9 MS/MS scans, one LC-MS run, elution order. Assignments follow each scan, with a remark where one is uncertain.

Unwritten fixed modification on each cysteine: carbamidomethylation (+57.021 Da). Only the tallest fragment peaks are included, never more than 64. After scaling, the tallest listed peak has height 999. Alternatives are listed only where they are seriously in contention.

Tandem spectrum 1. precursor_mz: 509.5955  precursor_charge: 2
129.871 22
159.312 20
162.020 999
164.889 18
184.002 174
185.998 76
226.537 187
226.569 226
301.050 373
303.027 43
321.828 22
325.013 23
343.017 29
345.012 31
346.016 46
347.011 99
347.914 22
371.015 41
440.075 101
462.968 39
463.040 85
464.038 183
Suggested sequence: unassigned

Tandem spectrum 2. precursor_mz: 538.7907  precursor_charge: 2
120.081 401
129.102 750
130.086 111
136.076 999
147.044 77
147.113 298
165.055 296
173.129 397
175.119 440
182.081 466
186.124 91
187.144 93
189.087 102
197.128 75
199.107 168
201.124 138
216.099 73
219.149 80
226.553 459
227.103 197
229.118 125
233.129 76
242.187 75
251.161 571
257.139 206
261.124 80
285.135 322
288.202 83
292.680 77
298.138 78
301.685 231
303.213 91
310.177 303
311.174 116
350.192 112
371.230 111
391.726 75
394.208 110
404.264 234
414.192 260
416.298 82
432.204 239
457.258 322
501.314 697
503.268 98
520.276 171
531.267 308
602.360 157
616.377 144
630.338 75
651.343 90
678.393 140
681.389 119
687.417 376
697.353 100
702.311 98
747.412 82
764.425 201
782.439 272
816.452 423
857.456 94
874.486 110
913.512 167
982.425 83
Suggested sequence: YPEASQIIR (high)
Monoisotopic mass: 1075.5662 Da; Taxon: Fervidobacterium pennivorans
Assigned peaks:
- Y immonium, 136.08
- y1, 175.12
- a2, 233.13
- b2, 261.12
- y2, 288.20
- int. PEA, 298.14
- y8^2, 457.26
- y5, 616.38
- y6, 687.42
- y7, 816.45
- y8, 913.51

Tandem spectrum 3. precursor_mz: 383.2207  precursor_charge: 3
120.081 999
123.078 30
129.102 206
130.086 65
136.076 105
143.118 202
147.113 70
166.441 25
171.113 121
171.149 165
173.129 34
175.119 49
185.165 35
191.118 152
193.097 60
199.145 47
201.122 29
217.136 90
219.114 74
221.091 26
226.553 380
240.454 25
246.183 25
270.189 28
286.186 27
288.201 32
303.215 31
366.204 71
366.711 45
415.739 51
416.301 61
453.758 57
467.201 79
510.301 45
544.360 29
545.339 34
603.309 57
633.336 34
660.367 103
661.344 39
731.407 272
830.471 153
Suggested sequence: unassigned

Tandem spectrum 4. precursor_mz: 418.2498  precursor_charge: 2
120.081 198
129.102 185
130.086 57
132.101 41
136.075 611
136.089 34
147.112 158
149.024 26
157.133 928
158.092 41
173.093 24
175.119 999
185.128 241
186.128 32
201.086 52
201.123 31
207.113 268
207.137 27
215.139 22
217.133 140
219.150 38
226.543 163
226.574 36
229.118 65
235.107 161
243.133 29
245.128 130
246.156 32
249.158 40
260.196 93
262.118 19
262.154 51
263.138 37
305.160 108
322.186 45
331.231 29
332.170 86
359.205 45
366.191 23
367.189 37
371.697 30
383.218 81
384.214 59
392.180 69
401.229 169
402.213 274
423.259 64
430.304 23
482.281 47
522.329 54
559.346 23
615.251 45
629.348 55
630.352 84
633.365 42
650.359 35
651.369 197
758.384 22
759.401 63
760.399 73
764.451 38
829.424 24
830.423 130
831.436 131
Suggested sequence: ALEVYLK (high)
Monoisotopic mass: 834.4851 Da; Taxon: Fervidobacterium pennivorans
Assigned peaks:
- y1-H2O, 129.10
- y1-NH3, 130.09
- Y immonium, 136.08
- y1, 147.11
- a2, 157.13
- b2, 185.13
- y2, 260.20
- int. EVY, 392.18
- y3, 423.26
- y4, 522.33
- y5-H2O, 633.37
- y5, 651.37
- y6, 764.45

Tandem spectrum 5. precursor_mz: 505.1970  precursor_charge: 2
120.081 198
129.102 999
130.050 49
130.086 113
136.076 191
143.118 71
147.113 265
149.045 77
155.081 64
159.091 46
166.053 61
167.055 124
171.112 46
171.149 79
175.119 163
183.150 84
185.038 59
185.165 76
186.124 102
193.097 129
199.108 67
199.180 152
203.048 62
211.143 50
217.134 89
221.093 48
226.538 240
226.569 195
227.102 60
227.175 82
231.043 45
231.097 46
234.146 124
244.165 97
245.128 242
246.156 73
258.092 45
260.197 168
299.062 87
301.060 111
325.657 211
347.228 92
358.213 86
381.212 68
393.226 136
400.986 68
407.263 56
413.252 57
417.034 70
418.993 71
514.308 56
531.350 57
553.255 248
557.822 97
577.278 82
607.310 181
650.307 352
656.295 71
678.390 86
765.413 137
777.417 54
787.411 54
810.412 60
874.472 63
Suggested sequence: not identified

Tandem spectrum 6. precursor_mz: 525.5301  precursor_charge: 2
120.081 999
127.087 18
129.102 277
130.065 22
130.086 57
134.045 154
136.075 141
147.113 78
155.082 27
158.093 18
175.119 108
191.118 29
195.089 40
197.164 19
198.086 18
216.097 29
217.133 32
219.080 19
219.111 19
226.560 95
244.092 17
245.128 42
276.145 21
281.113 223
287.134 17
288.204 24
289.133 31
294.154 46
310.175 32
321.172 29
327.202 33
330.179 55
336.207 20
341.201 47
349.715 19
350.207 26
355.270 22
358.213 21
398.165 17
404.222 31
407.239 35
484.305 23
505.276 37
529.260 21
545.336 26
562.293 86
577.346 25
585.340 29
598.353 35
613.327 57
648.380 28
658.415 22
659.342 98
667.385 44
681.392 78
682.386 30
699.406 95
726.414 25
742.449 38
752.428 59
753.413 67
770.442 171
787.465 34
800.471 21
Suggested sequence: no reliable match
A peptide near this m/z would explain some peaks: HGVLLGAKEPFLYK (3+), giving y1 147.11, b2 195.09, b3 294.15, y2 310.18, b4 407.24, b6 577.35, b7 648.38, y5 667.39

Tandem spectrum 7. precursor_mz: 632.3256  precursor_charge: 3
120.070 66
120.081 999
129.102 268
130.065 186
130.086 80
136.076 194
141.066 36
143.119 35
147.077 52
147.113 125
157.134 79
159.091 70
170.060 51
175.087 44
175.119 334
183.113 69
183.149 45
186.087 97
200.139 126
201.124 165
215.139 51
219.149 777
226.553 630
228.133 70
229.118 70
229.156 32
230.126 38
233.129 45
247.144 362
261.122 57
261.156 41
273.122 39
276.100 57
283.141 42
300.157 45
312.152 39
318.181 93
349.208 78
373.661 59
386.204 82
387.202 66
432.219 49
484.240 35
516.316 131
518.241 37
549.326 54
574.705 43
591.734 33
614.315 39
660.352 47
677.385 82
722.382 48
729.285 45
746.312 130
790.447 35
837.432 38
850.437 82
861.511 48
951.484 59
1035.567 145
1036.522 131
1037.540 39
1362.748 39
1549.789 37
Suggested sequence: no reliable match

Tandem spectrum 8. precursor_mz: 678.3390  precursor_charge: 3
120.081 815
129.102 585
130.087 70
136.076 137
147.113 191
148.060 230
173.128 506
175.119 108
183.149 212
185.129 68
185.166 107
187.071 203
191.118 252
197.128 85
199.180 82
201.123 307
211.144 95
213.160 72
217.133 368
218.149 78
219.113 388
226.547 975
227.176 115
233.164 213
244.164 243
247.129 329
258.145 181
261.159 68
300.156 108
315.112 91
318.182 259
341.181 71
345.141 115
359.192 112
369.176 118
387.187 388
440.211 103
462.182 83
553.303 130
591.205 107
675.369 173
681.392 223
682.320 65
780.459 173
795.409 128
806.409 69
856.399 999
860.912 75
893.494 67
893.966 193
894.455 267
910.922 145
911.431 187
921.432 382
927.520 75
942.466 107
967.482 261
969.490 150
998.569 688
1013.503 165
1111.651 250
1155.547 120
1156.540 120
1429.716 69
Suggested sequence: LFDKYGAFAVDMDSAAIAK (very high)
Monoisotopic mass: 2031.9976 Da; Taxon: Fervidobacterium pennivorans
Assigned peaks:
- F immonium, 120.08
- y1-H2O, 129.10
- y1-NH3, 130.09
- Y immonium, 136.08
- y1, 147.11
- y2-NH3, 201.12
- y2, 218.15
- a2, 233.16
- b2, 261.16
- int. FAV, 318.18
- int. DSAA, 345.14
- y7, 675.37
- b7, 795.41
- y8, 806.41
- y9, 921.43
- b8, 942.47
- b9, 1013.50

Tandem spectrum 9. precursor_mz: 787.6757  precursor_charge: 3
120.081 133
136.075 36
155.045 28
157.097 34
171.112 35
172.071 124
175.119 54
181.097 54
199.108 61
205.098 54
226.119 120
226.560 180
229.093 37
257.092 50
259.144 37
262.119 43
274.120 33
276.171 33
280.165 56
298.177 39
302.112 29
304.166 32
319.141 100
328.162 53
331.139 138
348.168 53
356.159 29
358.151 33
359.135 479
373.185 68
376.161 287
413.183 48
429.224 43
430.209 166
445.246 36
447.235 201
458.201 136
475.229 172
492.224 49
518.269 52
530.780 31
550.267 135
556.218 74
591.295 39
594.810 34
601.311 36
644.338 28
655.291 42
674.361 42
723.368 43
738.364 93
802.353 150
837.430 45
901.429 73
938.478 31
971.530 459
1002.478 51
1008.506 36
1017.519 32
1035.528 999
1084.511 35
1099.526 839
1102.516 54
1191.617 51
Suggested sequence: not identified
A peptide near this m/z would explain some peaks: GNFGVPTVFVSM[+15.9949]M[+15.9949]R (2+), giving b2 172.07, y1 175.12, b3 319.14, b4 376.16, b5 475.23, y4 556.22, y5 655.29, y6 802.35, y7 901.43, y8 1002.48, y9 1099.53

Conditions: This sample is of Fervidobacterium pennivorans DSM 9078 origin. Sample details: strain: DSM 9078; genome: CP003260. The proteins had been digested by trypsin. Mass spectrometer: Orbitrap Exploris 480.